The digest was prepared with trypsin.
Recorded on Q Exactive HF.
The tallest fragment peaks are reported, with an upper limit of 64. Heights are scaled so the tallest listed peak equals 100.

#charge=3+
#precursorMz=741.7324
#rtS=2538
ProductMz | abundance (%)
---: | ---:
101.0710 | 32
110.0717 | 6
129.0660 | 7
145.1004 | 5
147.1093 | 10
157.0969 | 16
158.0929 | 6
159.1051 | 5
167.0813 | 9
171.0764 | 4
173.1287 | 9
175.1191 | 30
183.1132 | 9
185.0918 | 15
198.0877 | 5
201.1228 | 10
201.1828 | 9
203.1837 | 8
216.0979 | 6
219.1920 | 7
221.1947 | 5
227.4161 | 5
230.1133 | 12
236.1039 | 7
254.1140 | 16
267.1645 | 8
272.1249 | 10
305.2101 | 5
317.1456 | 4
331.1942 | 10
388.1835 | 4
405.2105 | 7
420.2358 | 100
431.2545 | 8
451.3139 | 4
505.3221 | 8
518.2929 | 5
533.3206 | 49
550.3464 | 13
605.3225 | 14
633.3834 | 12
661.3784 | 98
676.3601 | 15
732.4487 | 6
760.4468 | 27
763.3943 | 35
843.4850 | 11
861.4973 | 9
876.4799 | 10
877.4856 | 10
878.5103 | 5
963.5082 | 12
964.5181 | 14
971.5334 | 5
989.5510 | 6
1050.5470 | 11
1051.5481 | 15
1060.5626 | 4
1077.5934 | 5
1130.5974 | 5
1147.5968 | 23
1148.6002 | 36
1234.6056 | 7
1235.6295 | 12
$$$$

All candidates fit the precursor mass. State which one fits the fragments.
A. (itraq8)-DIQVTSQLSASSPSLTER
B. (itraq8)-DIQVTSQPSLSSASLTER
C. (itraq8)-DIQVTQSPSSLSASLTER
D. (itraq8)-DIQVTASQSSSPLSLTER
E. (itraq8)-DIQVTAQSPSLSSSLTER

(itraq8)-DIQVTQSPSSLSASLTER, option C. Tally of matched b and y ions: 10 for A, 14 for B, 17 for C, 9 for D and 9 for E.

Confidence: 0.99
Fragment ions:
y1: 175.1191
y3: 405.2105
y4: 518.2929
y5: 605.3225
y6: 676.3601
y7: 763.3943
y8: 876.4799
y9: 963.5082
y10: 1050.5470
y11: 1147.5968
y12: 1234.6056
b1: 420.2358
b2: 533.3206
b3: 661.3784
b4: 760.4468
b5: 861.4973
b6: 989.5510
y1-NH3: 158.0929
y3-NH3: 388.1835
b5-H2O: 843.4850
b6-H2O: 971.5334
a2: 505.3221
a3: 633.3834
a4: 732.4487
int SP-CO: 157.0969
int SP-H2O: 167.0813
int VT-CO: 173.1287
int VT-H2O: 183.1132
int SP: 185.0918
int QS-H2O: 198.0877
int VT: 201.1228
int QS: 216.0979
int TQ: 230.1133
int SPS-H2O: 254.1140
int SPS: 272.1249
int TQS: 317.1456
immonium Q: 101.0710
intact tag: 305.2101
y8 M+1: 877.4856
y9 M+1: 964.5181